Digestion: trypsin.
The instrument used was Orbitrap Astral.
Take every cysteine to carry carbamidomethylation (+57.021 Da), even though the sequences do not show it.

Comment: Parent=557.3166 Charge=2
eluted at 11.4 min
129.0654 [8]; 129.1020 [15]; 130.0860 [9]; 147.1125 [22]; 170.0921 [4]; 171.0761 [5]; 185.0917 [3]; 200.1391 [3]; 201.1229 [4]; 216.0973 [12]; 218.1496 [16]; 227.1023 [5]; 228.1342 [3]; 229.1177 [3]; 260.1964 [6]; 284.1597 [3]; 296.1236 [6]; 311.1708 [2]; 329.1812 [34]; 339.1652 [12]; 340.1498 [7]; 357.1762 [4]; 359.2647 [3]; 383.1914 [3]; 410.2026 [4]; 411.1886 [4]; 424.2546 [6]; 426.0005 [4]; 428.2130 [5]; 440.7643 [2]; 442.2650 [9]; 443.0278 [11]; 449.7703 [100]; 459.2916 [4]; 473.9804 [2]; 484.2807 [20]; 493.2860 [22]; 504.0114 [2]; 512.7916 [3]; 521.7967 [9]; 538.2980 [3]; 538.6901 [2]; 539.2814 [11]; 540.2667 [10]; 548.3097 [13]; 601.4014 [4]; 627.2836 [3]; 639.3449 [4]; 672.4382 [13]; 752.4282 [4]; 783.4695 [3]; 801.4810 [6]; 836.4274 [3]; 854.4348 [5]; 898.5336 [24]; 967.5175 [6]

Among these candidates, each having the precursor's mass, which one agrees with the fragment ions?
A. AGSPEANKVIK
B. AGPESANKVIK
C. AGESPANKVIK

A
Matches (b and y ions) = 14 for A, 11 for B and 11 for C.

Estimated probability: 0.99
Interpreted peaks: y1 = 147.1125 | y2 = 260.1964 | y3 = 359.2647 | y5 = 601.4014 | y6 = 672.4382 | y7 = 801.4810 | y8 = 898.5336 | y8^2+ = 449.7703 | y9^2+ = 493.2860 | y10^2+ = 521.7967 | b2 = 129.0654 | b3 = 216.0973 | b9 = 854.4348 | b10 = 967.5175 | y1-H2O = 129.1020 | y1-NH3 = 130.0860 | y7-H2O = 783.4695 | y8-H2O^2+ = 440.7643 | y9-H2O^2+ = 484.2807 | y10-H2O^2+ = 512.7916 | b9-H2O = 836.4274 | p-H2O^2+ = 548.3097 | internal SP = 185.0917 | internal PE = 227.1023 | internal PEANKV = 639.3449